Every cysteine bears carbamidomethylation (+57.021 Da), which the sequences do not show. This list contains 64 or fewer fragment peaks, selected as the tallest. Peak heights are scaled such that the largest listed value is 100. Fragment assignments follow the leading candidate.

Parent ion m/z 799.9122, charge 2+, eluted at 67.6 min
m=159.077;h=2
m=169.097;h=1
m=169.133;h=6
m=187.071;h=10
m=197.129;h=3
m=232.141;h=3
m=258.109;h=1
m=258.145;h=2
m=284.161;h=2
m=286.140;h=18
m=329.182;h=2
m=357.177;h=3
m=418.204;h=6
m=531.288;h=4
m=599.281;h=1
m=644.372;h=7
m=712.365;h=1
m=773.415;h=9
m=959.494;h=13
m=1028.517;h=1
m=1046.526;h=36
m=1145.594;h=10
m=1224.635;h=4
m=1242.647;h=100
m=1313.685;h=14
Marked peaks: 159.077 is a2 | 169.097 is AP internal | 169.133 is PV-CO internal | 187.071 is b2 | 197.129 is PV internal | 232.141 is y2 | 258.145 is a3 | 284.161 is PVS internal | 286.140 is b3 | 329.182 is a4 | 357.177 is b4 | 418.204 is y4 | 531.288 is y5 | 599.281 is PVSWE internal | 644.372 is y6 | 712.365 is PVSWEL internal | 773.415 is y7 | 959.494 is y8 | 1028.517 is y9-H2O | 1046.526 is y9 | 1145.594 is y10 | 1224.635 is y11-H2O | 1242.647 is y11 | 1313.685 is y12
First choice: GEVAPVSWELLGEGR, probability 99%
Molecular formula: C71H111N19O23
Precursor mass error: -0.1 ppm
Share of listed intensity explained: 100%
Precursor neutral mass: 1597.810 Da

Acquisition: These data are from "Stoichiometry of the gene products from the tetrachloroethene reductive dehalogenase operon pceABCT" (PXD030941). Proteins were subjected to digestion with trypsin. The data come from Orbitrap Exploris 480.